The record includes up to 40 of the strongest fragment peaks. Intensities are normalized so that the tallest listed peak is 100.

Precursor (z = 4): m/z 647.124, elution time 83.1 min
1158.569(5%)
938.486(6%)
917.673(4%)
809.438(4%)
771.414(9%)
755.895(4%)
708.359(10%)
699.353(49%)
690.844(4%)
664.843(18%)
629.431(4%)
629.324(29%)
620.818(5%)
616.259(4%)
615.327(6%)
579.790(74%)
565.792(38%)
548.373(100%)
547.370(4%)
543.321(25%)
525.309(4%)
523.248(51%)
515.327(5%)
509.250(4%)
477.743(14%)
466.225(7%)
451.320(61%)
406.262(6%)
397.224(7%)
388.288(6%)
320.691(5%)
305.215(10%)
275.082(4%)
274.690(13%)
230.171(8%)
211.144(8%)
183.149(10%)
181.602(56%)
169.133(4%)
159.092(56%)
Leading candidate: (+304.21)-THPMC(+57.02)NLVASLPLWLPK(+304.21), probability 99%
Theoretical neutral mass: 2584.4519 Da; Explained intensity: 77%; Cleavages seen: 12 of 16; Residues the ladder does not order: L11-L15
Assigned peaks: 451.320: y1; 548.373: y2; 274.690: y2 2+; 406.262: b1; 543.321: b2; 320.691: b3 2+; 771.414: b4; 466.225: b5 2+; 523.248: b6 2+; 1158.569: b7; 579.790: b7 2+; 629.324: b8 2+; 664.843: b9 2+; 708.359: b10 2+; 525.309: b2-H2O; 699.353: b10-H2O 2+; 755.895: b11-H2O 2+; 515.327: a2; 183.149: int. LP-CO; 211.144: int. LP; 275.082: int. C(+57.02)N; 397.224: int. PLW; 616.259: int. PMC(+57.02)NL; 159.092: W immonium; 305.215: whole tag

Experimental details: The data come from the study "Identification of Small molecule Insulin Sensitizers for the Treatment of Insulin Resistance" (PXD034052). Taxon: Mus musculus. The sample: multiplex: pooled TMTpro-16plex channels of mixed experimental conditions. Proteins were cut into peptides with trypsin. Mass spectrometer Orbitrap Eclipse, fragmentation HCD.